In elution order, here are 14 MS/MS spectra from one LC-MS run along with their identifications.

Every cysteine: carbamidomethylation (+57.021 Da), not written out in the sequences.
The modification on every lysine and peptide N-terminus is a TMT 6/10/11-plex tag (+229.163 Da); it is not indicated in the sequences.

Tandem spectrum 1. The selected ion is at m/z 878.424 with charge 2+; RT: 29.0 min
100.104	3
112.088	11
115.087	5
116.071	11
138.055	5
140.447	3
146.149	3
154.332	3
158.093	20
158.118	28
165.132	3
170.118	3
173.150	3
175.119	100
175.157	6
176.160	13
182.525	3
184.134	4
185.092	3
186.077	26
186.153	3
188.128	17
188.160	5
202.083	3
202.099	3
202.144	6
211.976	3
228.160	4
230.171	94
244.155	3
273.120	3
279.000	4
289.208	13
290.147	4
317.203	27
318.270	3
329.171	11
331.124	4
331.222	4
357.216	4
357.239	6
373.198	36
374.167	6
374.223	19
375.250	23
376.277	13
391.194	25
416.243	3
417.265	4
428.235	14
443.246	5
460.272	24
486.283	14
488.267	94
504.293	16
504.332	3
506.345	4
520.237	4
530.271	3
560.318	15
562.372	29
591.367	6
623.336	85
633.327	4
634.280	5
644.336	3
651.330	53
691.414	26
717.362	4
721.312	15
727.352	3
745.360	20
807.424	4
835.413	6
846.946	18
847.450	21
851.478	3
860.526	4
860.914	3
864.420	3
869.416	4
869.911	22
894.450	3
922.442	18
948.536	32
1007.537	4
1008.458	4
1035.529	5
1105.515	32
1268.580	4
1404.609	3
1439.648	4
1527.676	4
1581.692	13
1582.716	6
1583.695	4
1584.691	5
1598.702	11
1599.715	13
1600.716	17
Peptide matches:
#1 SGNYPSSLSNETDR | 0.99
Explained intensity: 54%
Assigned peaks:
112.088: imm. R-NH3
158.093: y1-NH3
175.119: y1
230.171: tag ion
273.120: y2-NH3
289.208: a1
290.147: y2
317.203: b1
331.124: int(SNE)
374.167: y3-NH3
374.223: b2
391.194: y3
460.272: a3
488.267: b3
520.237: y4
623.336: a4
633.327: b4-H2O
634.280: y5
651.330: b4
721.312: y6
807.424: a6
835.413: b6
869.416: precursor-H2O^2
869.911: precursor-NH3^2
894.450: a7
922.442: b7
1007.537: a8
1008.458: y9
1035.529: b8
1105.515: y10
1268.580: y11
1439.648: y13

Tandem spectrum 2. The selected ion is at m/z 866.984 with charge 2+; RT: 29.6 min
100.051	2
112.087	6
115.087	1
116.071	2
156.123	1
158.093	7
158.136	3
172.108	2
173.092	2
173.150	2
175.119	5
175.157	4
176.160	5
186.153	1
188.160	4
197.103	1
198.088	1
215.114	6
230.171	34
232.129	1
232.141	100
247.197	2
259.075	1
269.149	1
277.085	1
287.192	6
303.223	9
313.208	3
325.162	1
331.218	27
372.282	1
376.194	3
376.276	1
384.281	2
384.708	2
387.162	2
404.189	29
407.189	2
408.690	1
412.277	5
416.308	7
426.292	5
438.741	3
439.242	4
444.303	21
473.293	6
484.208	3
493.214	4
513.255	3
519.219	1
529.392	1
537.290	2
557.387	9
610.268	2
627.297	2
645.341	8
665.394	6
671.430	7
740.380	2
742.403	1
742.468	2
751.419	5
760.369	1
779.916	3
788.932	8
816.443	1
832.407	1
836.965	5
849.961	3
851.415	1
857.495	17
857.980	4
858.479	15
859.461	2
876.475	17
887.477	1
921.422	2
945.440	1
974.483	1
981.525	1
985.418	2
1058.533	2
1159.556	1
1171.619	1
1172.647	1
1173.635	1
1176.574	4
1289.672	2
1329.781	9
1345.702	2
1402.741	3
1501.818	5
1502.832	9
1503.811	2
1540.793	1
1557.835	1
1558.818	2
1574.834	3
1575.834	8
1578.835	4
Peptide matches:
#1 TIINADKDGDGR | 0.99
Explained intensity: 71%
Assigned peaks:
112.087: imm. R-NH3
158.093: y1-NH3
175.119: y1
215.114: y2-NH3
230.171: tag ion
232.141: y2
303.223: a1
331.218: b1
387.162: y4-NH3
404.189: y4
416.308: a2
426.292: b2-H2O
438.741: y6^2
444.303: b2
473.293: int(DK)
519.219: y5
529.392: a3
557.387: b3
645.341: y10^2
665.394: b8^2
671.430: b4
742.468: b5
751.419: b10^2
857.495: b6
857.980: precursor-H2O^2
858.479: precursor-NH3^2
876.475: y6
974.483: y7-NH3
1159.556: y9-NH3
1176.574: y9
1289.672: y10
1329.781: b8
1402.741: y11
1501.818: b10

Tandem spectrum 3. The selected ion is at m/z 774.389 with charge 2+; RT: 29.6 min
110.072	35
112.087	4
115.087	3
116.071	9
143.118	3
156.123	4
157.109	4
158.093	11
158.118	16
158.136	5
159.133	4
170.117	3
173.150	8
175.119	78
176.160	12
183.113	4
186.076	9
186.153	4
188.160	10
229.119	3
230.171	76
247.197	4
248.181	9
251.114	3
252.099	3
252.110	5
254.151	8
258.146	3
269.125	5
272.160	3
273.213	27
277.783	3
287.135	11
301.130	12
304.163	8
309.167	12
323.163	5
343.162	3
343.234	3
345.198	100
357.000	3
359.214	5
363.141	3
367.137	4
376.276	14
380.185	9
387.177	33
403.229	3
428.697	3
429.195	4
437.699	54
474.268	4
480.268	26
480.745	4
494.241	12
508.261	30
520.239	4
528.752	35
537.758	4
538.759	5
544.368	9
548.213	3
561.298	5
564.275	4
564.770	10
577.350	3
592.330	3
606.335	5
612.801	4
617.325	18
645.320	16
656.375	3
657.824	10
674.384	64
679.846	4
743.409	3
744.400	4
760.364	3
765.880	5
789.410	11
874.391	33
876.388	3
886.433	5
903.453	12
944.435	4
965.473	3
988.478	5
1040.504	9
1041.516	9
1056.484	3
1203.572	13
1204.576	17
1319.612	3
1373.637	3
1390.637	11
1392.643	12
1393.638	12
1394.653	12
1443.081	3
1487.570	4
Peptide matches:
#1 DYHNDLSAVER | 0.99
Explained intensity: 66%
Assigned peaks:
110.072: imm. H
112.087: imm. R-NH3
157.109: y1-H2O
158.093: y1-NH3
175.119: y1
229.119: int(DL)
230.171: tag ion
252.110: int(HN)
254.151: int(LSA-H2O)
258.146: int(SAV)
272.160: int(LSA)
287.135: y2-NH3
301.130: int(YH)
304.163: y2
343.162: int(NDL)
345.198: b1
367.137: int(HND)
403.229: y3
428.697: b5-H2O^2
437.699: b5^2
474.268: y4
480.268: a2
494.241: b6^2
508.261: b2
528.752: b7-H2O^2
537.758: b7^2
561.298: y5
564.275: b8-H2O^2
617.325: a3
645.320: b3
656.375: y6-H2O
674.384: y6
765.880: precursor-NH3^2
789.410: y7
874.391: b5
886.433: y8-NH3
903.453: y8
1040.504: y9
1041.516: y9 M+1
1203.572: y10
1204.576: y10 M+1

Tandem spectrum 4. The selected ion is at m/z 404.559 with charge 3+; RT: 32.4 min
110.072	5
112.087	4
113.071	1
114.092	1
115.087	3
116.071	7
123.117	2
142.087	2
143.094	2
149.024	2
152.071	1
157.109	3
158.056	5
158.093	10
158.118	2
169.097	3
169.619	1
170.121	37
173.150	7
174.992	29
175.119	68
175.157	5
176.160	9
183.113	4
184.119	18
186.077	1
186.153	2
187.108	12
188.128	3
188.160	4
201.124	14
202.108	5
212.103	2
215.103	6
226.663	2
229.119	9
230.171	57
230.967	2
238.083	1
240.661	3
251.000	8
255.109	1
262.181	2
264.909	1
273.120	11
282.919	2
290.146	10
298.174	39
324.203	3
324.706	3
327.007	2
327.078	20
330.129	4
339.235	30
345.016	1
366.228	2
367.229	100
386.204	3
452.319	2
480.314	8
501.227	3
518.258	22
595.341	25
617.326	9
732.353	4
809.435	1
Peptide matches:
#1 HLDVDLDR | 0.99
Explained intensity: 71%
Assigned peaks:
110.072: imm. H
112.087: imm. R-NH3
157.109: y1-H2O
158.093: y1-NH3
175.119: y1
184.119: b1^2
187.108: int(DV-CO)
201.124: int(LD-CO)
215.103: int(DV)
229.119: int(LD)
230.171: tag ion
240.661: b2^2
273.120: y2-NH3
290.146: y2
298.174: b3^2
330.129: int(DVD)
339.235: a1
367.229: b1
386.204: y3-NH3
452.319: a2
480.314: b2
501.227: y4-NH3
518.258: y4
595.341: b3
617.326: y5
732.353: y6
809.435: b5

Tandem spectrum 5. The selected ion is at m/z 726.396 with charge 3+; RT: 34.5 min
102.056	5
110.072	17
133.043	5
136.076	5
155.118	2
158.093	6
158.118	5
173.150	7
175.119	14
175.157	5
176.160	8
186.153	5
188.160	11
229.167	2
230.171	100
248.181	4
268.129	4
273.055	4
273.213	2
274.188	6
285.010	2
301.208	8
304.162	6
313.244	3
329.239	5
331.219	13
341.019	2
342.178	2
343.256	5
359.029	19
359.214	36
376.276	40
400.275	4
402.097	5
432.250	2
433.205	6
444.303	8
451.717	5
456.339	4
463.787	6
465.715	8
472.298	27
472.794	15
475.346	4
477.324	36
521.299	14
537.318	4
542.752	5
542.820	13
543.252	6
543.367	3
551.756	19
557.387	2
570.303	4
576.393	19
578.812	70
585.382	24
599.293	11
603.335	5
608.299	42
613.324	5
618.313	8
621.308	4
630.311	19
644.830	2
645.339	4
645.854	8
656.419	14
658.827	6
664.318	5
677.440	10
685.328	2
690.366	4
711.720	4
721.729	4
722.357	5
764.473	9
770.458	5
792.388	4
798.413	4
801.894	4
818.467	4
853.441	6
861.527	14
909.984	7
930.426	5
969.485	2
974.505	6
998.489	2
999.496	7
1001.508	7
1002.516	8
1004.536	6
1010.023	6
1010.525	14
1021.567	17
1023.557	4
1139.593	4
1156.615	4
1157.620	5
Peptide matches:
#1 ELLANRDDCPSTVTK | 0.99
Explained intensity: 51%
Assigned peaks:
102.056: imm. E
133.043: imm. C(cam)
230.171: tag ion
331.219: a1
359.214: b1
376.276: y1
444.303: a2
463.787: b6^2
472.298: b2
477.324: y2
521.299: b7^2
557.387: a3
570.303: b8-NH3^2
576.393: y3
578.812: b8^2
585.382: b3
656.419: b4
658.827: b9^2
677.440: y4
764.473: y5
770.458: b5
792.388: b12-H2O^2
853.441: y13^2
861.527: y6
909.984: y14^2
1004.536: y7-NH3
1139.593: b8-NH3
1156.615: b8
1157.620: b8 M+1

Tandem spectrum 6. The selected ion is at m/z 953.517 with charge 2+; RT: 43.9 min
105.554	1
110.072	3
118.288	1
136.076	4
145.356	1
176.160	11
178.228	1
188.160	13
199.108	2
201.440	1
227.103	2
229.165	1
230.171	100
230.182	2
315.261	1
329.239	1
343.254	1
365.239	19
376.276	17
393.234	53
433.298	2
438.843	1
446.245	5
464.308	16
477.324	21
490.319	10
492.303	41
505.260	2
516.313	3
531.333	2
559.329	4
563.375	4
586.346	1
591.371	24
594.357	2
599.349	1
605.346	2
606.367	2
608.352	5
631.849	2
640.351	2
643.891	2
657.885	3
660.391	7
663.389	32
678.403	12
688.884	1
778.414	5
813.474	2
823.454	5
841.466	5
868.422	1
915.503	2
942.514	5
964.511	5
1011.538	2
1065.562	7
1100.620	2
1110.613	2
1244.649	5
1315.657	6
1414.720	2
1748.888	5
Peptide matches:
#1 YVVSYTSVDGETK | 0.99
Explained intensity: 79%
Assigned peaks:
136.076: imm. Y
230.171: tag ion
365.239: a1
376.276: y1
393.234: b1
464.308: a2
477.324: y2
492.303: b2
563.375: a3
591.371: b3
606.367: y3
660.391: b4-H2O
663.389: y4
678.403: b4
778.414: y5
813.474: a5
823.454: b5-H2O
841.466: b5
942.514: b6
964.511: y7
1011.538: b7-H2O
1065.562: y8
1110.613: b8-H2O
1315.657: y10
1414.720: y11

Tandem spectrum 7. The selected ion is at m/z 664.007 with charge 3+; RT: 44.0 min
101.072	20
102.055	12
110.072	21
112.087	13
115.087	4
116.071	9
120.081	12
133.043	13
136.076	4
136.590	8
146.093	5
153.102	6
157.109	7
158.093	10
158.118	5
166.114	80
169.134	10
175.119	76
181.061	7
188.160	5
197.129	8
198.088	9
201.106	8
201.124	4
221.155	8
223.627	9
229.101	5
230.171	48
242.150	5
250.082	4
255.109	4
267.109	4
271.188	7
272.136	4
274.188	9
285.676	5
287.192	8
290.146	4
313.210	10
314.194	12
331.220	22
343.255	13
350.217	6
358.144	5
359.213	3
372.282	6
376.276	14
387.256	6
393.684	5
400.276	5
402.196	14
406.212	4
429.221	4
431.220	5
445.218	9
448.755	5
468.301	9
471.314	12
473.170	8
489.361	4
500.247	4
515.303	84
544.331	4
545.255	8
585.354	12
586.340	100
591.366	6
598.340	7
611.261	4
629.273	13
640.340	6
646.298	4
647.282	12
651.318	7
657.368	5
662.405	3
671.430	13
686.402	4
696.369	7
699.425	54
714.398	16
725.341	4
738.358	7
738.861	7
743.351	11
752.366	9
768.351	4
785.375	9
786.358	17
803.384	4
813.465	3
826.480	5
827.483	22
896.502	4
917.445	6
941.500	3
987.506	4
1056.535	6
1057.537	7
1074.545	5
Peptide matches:
#1 GLDAIQCSLPMEDRR | 0.99
Explained intensity: 66%
Assigned peaks:
101.072: imm. Q
102.055: imm. E
112.087: imm. R-NH3
133.043: imm. C(cam)
157.109: y1-H2O
158.093: y1-NH3
166.114: y2^2
175.119: y1
201.106: int(PM-CO)
201.124: int(SL)
223.627: y3^2
229.101: int(PM)
230.171: tag ion
242.150: int(IQ)
272.136: int(DR)
287.192: b1
313.210: y2-H2O
314.194: y2-NH3
331.220: y2
358.144: int(PME)
372.282: a2
393.684: y6-NH3^2
400.276: b2
402.196: y6^2
429.221: y3-NH3
473.170: int(PMED)
515.303: b3
586.340: b4
629.273: int(PMEDR)
646.298: y10^2
671.430: a5
699.425: b5
738.358: y12^2
738.861: y12^2 M+1
785.375: y6-H2O
786.358: y6-NH3
803.384: y6
827.483: b6
987.506: b7
1056.535: b8-H2O
1057.537: b8-H2O M+1
1074.545: b8

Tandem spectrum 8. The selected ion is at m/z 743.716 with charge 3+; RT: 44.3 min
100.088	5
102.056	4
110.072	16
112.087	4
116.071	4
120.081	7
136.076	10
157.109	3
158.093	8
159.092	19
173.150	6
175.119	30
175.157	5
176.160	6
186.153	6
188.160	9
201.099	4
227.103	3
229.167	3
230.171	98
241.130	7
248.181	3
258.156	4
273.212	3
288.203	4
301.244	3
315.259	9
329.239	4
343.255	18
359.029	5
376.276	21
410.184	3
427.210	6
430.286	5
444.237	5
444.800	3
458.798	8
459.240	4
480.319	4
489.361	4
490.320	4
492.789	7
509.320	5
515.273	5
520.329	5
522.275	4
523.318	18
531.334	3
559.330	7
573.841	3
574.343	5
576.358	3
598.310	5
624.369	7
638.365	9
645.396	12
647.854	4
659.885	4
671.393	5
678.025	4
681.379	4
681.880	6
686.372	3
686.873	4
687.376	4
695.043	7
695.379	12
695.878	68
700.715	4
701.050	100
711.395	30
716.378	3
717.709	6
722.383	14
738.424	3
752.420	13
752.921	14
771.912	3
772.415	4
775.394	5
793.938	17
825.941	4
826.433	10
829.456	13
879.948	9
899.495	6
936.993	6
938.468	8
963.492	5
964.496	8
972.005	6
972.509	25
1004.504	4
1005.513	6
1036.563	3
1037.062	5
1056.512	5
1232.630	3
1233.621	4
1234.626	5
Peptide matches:
#1 LSEKETEDLM(+15.99)AWM(+15.99)R | 0.99
Explained intensity: 41%
Assigned peaks:
102.056: imm. E
112.087: imm. R-NH3
157.109: y1-H2O
158.093: y1-NH3
159.092: imm. W
175.119: y1
230.171: tag ion
258.156: y2-CH4SO
315.259: a1
343.255: b1
430.286: b2
444.237: y3-CH4SO
458.798: b4^2
515.273: y4-CH4SO
523.318: b5^2
531.334: a3
559.330: b3
573.841: b6^2
574.343: int(SEK)
638.365: b7^2
686.873: b8-H2O^2
687.376: b8-H2O^2 M+1
695.878: b8^2
722.383: precursor-CH4SO^3
752.420: b9^2
752.921: b9^2 M+1
775.394: y6-CH4SO
825.941: b10^2

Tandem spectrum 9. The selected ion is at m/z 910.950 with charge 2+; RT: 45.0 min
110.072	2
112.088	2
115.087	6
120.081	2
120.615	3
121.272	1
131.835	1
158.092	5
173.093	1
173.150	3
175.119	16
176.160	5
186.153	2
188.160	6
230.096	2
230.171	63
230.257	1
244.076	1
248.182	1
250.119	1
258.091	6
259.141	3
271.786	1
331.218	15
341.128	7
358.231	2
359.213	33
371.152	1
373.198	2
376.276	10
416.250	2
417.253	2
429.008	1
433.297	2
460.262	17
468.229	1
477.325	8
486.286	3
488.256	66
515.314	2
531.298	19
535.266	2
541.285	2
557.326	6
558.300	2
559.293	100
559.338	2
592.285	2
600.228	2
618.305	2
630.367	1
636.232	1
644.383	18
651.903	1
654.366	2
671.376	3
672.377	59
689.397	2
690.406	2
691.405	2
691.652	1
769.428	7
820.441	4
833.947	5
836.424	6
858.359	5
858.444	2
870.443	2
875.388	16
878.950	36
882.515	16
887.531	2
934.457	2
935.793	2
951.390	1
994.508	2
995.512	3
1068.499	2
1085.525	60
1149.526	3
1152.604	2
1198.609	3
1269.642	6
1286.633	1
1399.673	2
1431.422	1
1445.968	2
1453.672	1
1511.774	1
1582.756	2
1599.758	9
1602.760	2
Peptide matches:
#1 EEAIPLPCM(+15.99)CVTR | 0.99
Explained intensity: 77%
Assigned peaks:
112.088: imm. R-NH3
158.092: y1-NH3
175.119: y1
230.096: int(PC-CO)
230.171: tag ion
258.091: int(PC)
259.141: y2-NH3
331.218: a1
359.213: b1
460.262: a2
468.229: int(PLPC)
488.256: b2
531.298: a3
535.266: y4
541.285: b3-H2O
559.293: b3
618.305: y5-CH4SO
644.383: a4
654.366: b4-H2O
672.377: b4
769.428: b5
875.388: y7-CH4SO
878.950: precursor-CH4SO^2
882.515: b6
1085.525: y9-CH4SO
1149.526: y9
1198.609: y10-CH4SO
1269.642: y11-CH4SO
1286.633: b9

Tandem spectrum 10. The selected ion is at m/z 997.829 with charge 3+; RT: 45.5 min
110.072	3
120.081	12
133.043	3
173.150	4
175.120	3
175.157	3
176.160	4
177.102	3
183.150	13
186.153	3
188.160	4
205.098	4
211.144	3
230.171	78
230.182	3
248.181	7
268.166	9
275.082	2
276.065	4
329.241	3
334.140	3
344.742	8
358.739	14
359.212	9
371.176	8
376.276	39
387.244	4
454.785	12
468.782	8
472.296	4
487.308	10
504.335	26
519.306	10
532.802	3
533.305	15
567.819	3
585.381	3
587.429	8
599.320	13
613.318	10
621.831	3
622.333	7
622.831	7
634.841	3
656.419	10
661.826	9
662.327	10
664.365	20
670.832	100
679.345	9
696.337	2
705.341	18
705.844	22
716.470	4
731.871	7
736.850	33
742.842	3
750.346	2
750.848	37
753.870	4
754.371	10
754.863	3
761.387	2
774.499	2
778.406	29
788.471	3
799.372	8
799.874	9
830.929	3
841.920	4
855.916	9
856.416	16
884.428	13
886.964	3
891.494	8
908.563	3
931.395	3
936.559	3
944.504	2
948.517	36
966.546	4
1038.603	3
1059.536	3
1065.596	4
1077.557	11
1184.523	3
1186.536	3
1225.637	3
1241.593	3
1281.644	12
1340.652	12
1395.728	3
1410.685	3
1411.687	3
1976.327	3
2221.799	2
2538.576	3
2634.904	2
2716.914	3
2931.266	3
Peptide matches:
#1 KEGYECDCPLGFEGLNCQK | 0.99
Explained intensity: 67%
Assigned peaks:
120.081: imm. F
133.043: imm. C(cam)
177.102: int(GF-CO)
183.150: int(PL-CO)
205.098: int(GF)
211.144: int(PL)
230.171: tag ion
268.166: int(PLG)
275.082: int(NC)
276.065: int(CD)
334.140: int(GFE)
358.739: b2^2
371.176: int(CPL)
376.276: y1
468.782: b4^2
487.308: y2-NH3
504.335: y2
533.305: b5^2
587.429: b1
613.318: b6^2
661.826: b7-H2O^2
662.327: b7-H2O^2 M+1
664.365: y3
670.832: b7^2
716.470: b2
750.848: b8^2
761.387: y4-NH3
778.406: y4
799.372: b9^2
799.874: b9^2 M+1
855.916: b10^2
856.416: b10^2 M+1
884.428: b11^2
891.494: y5
908.563: a4
936.559: b4
948.517: y6
1059.536: y7-H2O
1065.596: b5
1077.557: y7
1225.637: b6
1281.644: y9
1340.652: b7

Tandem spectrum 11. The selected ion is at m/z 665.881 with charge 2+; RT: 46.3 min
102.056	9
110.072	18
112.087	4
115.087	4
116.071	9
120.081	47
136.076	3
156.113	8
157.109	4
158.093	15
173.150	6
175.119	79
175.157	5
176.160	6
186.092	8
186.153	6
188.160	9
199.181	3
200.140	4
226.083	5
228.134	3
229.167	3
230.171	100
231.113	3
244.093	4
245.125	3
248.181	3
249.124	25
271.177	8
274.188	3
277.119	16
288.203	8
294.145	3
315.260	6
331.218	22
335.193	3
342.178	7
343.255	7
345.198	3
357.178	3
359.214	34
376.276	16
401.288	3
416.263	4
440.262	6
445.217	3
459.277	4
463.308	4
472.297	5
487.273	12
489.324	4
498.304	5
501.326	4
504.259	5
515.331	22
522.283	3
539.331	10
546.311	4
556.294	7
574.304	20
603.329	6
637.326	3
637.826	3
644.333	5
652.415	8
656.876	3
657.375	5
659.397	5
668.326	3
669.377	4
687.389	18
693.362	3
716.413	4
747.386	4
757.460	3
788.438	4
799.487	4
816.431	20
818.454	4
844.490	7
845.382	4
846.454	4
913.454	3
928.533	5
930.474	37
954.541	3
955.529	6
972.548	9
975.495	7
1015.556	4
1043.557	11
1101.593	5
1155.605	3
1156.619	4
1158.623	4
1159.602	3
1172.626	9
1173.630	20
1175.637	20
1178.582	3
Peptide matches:
#1 EQSLENLIR | 0.99
Explained intensity: 55%
Assigned peaks:
102.056: imm. E
112.087: imm. R-NH3
157.109: y1-H2O
158.093: y1-NH3
175.119: y1
200.140: int(NL-CO)
226.083: int(EN-H2O)
228.134: int(NL)
230.171: tag ion
244.093: int(EN)
271.177: y2-NH3
288.203: y2
331.218: a1
357.178: int(LEN)
359.214: b1
401.288: y3
459.277: a2
487.273: b2
498.304: y4-NH3
515.331: y4
546.311: a3
556.294: b3-H2O
574.304: b3
656.876: precursor-H2O^2
659.397: a4
669.377: b4-H2O
687.389: b4
757.460: y6
788.438: a5
816.431: b5
844.490: y7
913.454: b6-NH3
930.474: b6
954.541: y8-H2O
955.529: y8-NH3
972.548: y8
1043.557: b7

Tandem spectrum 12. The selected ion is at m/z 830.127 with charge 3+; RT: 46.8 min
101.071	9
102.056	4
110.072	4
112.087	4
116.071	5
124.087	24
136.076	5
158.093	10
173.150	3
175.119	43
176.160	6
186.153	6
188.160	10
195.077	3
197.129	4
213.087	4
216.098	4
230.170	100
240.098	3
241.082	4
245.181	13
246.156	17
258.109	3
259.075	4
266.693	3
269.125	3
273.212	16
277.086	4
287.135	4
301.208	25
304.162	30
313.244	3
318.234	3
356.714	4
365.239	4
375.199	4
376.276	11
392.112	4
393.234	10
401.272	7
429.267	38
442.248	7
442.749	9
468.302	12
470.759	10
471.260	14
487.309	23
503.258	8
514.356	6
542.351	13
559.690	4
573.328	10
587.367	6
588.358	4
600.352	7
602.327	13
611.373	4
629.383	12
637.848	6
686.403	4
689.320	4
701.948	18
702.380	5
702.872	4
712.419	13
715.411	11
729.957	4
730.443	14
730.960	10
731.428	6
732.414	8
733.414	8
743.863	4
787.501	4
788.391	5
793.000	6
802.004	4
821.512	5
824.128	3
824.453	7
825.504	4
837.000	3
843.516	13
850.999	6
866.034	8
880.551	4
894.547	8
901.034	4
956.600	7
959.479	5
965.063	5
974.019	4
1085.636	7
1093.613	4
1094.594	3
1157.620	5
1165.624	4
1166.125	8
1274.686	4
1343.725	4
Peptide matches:
#1 AQLSTILEEEKVQQEER | 0.99
Explained intensity: 48%
Assigned peaks:
101.071: imm. Q
102.056: imm. E
112.087: imm. R-NH3
158.093: y1-NH3
175.119: y1
230.170: tag ion
273.212: a1
287.135: y2-NH3
301.208: b1
304.162: y2
401.272: a2
429.267: b2
514.356: a3
542.351: b3
573.328: y7^2
611.373: b4-H2O
629.383: b4
637.848: y8^2
689.320: y5
712.419: b5-H2O
788.391: y6
824.128: precursor-H2O^3
824.453: precursor-NH3^3
825.504: b6-H2O
843.516: b6
850.999: b11^2
956.600: b7
974.019: y14^2
1085.636: b8
1094.594: y16^2
1157.620: b16^2
1274.686: y8
1343.725: b10

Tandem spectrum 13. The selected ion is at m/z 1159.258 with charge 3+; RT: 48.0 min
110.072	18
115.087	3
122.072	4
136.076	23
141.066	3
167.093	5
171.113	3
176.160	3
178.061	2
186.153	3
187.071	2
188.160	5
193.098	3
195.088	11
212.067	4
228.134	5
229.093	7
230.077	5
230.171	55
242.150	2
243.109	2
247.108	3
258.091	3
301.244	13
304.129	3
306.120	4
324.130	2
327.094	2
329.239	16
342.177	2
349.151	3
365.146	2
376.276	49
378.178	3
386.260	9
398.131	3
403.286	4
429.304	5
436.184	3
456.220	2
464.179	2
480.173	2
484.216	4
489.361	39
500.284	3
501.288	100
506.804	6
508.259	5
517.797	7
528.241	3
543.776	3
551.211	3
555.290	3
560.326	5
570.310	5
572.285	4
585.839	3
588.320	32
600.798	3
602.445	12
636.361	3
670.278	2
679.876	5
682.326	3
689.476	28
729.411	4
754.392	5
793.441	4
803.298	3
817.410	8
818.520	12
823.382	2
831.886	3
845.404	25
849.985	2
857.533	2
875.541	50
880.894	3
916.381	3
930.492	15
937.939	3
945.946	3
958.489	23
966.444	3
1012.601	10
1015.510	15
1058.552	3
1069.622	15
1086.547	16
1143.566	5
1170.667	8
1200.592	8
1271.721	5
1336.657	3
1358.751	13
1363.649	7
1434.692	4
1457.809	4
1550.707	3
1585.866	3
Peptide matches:
#1 VGDSPCIGAGGYADNNLGAVSTTGHGESILK | 0.99
Explained intensity: 84%
Assigned peaks:
110.072: imm. H
136.076: imm. Y
167.093: int(GH-CO)
171.113: int(IG)
187.071: int(AD)
195.088: int(GH)
228.134: int(NL)
229.093: int(NN)
230.077: int(DN)
230.171: tag ion
242.150: int(IGA)
243.109: int(GAGG)
258.091: int(PC)
301.244: a1
306.120: int(HGE-H2O)
324.130: int(HGE)
329.239: b1
342.177: int(NNL)
349.151: int(AGGY)
376.276: y1
386.260: b2
464.179: int(YADN)
489.361: y2
501.288: b3
506.804: y7^2
560.326: a4
570.310: b4-H2O
585.839: y9^2
588.320: b4
602.445: y3
636.361: y10^2
679.876: y11^2
689.476: y4
729.411: y12^2
793.441: y14^2
817.410: a6
818.520: y5
845.404: b6
849.985: y15^2
857.533: y6-H2O
875.541: y6
930.492: a7
958.489: b7
1012.601: y7
1015.510: b8
1058.552: a9
1069.622: y8
1086.547: b9
1143.566: b10
1170.667: y9
1200.592: b11
1271.721: y10
1358.751: y11
1363.649: b12
1434.692: b13
1457.809: y12
1585.866: y14

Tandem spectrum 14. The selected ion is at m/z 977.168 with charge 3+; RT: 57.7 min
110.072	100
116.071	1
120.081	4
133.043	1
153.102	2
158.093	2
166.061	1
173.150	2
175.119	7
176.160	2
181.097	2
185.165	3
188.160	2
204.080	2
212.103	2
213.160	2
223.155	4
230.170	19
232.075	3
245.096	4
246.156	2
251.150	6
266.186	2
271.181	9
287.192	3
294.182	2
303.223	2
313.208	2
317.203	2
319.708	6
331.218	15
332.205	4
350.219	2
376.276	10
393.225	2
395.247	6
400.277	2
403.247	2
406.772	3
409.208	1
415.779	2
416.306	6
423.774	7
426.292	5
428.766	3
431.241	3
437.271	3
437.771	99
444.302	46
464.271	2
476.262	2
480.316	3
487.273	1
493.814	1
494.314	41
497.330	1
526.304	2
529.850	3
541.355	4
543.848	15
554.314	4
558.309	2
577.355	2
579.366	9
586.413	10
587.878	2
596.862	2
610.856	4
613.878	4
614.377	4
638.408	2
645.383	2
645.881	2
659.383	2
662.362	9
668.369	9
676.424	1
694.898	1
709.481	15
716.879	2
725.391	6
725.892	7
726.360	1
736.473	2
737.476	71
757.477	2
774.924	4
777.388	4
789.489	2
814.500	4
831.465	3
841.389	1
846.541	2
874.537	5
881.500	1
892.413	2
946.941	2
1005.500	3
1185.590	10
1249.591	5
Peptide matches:
#1 TLPPVHLVACALDPM(+15.99)LDDSVM(+15.99)FAR | 0.99
Explained intensity: 74%
Assigned peaks:
110.072: imm. H
120.081: imm. F
133.043: imm. C(cam)
158.093: y1-NH3
175.119: y1
185.165: int(LV-CO)
204.080: int(AC-CO)
213.160: int(LV)
223.155: int(HL-CO)
230.170: tag ion
232.075: int(AC)
245.096: int(PM(+15.99))
246.156: y2
251.150: int(HL)
294.182: int(PPV)
303.223: a1
331.218: b1
350.219: int(VHL)
393.225: y3
416.306: a2
426.292: b2-H2O
428.766: b6-H2O^2
431.241: int(PPVH)
437.771: b6^2
444.302: b2
476.262: y4-CH4SO
494.314: b7^2
541.355: b3
543.848: b8^2
579.366: b9^2
638.408: b4
659.383: b10^2
662.362: y6-CH4SO
694.898: b11^2
709.481: a5
726.360: y6
737.476: b5
777.388: y7-CH4SO
841.389: y7
846.541: a6
874.537: b6
892.413: y8-CH4SO
1005.500: y9-CH4SO
1249.591: y11-CH4SO

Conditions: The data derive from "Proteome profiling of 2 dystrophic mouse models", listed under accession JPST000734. Sample origin: Mus musculus. Sample conditions: strain: C57BL/6 background; material: tibialis anterior muscle; health: mixed: healthy and Duchenne muscular dystrophy models; time: 16 weeks of age; multiplexed genotypes: wild type, mdx, mdx52 (3 mice each); fraction: IEF fraction 44. The protease here was trypsin. Instrument: Q Exactive, HCD.